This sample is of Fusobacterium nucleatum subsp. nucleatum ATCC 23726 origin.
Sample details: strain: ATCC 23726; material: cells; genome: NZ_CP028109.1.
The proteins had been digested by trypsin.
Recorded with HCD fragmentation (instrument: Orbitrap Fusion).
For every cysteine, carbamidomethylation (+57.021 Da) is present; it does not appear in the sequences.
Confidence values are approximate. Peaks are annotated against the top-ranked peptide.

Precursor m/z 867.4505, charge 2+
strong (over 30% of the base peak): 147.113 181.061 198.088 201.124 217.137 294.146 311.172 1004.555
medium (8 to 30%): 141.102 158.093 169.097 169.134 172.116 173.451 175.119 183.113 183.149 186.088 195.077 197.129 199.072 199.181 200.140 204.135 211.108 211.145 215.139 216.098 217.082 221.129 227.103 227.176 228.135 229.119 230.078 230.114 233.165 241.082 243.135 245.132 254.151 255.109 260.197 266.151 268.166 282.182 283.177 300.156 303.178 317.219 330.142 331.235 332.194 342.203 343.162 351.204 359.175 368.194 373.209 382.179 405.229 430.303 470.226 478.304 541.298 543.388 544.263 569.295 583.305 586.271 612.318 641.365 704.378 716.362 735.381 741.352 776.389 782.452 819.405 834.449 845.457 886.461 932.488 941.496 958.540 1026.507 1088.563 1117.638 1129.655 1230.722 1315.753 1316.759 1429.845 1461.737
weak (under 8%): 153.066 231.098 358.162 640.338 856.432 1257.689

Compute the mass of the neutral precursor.
The expression (m/z − 1.00728) × 2 evaluates to 1732.886 Da.

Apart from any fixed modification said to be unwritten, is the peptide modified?
Modifications to report: none.

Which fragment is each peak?
y1 = 147.113; b2-18 = 198.088; b2-17 = 199.072; b2 = 216.098; y2 = 260.197; b3 = 330.142; y3 = 331.235; y4 = 478.304; y5 = 641.365; y7 = 845.457; y8 = 958.540; y11 = 1257.689

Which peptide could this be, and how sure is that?
TNNFGELIGFYFALK
Estimated confidence: 99%